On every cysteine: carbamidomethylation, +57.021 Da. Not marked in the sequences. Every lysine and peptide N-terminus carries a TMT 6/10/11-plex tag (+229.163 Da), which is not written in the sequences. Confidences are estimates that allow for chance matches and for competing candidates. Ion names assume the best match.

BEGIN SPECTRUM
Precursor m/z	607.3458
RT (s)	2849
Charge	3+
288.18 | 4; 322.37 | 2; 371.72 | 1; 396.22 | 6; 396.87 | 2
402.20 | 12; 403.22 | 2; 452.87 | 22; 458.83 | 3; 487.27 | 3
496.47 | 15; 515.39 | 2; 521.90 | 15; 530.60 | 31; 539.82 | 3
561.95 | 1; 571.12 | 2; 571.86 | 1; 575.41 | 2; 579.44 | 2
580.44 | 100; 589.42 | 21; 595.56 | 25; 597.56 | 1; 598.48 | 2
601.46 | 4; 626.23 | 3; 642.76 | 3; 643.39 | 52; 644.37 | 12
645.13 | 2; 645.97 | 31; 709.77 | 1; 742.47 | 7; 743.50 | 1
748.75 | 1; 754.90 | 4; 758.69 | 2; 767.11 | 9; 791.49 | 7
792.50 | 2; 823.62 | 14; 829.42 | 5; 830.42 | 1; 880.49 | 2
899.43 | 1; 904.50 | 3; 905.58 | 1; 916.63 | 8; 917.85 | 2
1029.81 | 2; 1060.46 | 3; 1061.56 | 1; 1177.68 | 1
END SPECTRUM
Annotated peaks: 288.18 y2, 396.22 b5++, 402.20 y3, 403.22 y3 iso1, 452.87 b6++, 458.83 y8++, 487.27 b7-H2O++, 496.47 b7++, 539.82 b8++, 580.44 b9-H2O++, 601.46 precursor-H2O+++, 643.39 y5, 645.97 b10++, 742.47 y6, 743.50 y6 iso1, 767.11 b12++, 791.49 b5, 792.50 b5 iso1, 823.62 b13++, 829.42 y7, 830.42 y7 iso1, 904.50 b6, 905.58 b6 iso1, 916.63 y8, 1177.68 b9
Peptide: ASQQFLSSVIQNLR
Confidence: confident, 99%
PTMs: only the fixed ones
Theoretical neutral mass: 1819.0155 Da
Precursor error: +0.0 ppm
Bonds covered: 9 of 13
Source protein: 26S proteasome non-ATPase regulatory subunit 1 (PSMD1, Q99460)
Position in protein: 256-269
Measured neutral mass: 1819.016 Da
Order taken from the database: A1-F5

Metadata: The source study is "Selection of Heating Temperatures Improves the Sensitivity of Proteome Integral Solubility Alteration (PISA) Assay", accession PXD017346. Sample species: Homo sapiens. Conditions of this sample: material: cell line lysate. Peptides were generated by digestion with trypsin. MS instrument: Orbitrap Fusion | fragmentation: CID. Fragment m/z values are accurate only to about 0.5.